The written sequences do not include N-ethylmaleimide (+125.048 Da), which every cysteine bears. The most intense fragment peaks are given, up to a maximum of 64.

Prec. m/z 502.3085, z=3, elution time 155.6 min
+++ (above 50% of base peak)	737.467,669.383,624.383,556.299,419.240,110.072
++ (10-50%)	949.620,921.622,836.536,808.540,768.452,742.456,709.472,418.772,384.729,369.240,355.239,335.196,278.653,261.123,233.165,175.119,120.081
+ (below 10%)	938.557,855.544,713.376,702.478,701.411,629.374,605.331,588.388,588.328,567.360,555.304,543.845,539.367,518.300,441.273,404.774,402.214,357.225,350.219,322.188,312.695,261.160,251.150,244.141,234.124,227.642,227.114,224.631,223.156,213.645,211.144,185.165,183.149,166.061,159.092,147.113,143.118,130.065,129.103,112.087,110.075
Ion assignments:
y1 +R: 175.119
y2 +F: 322.188
y3 +P: 419.240
y4 +H: 556.299
y4++: 278.653
y5 +I: 669.383
y5++: 335.196
y6 +V: 768.452
y6++: 384.729
y7++ +I: 441.273
y8 +G: 938.557
b2 +SR: 244.141
b3 +L: 357.225
b4++ +P: 227.642
b5 +L: 567.360
b6 +G: 624.383
b6++: 312.695
b7 +I: 737.467
b7++: 369.240
b8 +V: 836.536
b8++: 418.772
b9 +I: 949.620
b10++ +H: 543.845
y3-NH3: 402.214
b2-NH3: 227.114
a5: 539.367
a7: 709.472
a8: 808.540
a9: 921.622
internal LP-CO: 183.149
internal LP: 211.144
internal IH-CO: 223.156
internal IH: 251.150
internal VIH: 350.219
imm(H): 110.072
imm(R-NH3): 112.087
imm(F): 120.081
Peptide matches:
- SRLPLGIVIHPFR, 99%
Explained intensity: 83%; Bond coverage: 11 of 12; Stretches of unproven order: S1-R2

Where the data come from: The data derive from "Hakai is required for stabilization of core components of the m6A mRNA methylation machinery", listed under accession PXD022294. The sample material stems from Drosophila melanogaster. Sample details: strain: S2R+; material: cells; genotype: control knockdown (lacZ dsRNA). The peptides come from proteins digested with trypsin. MS instrument: Q Exactive Plus | fragmentation: HCD.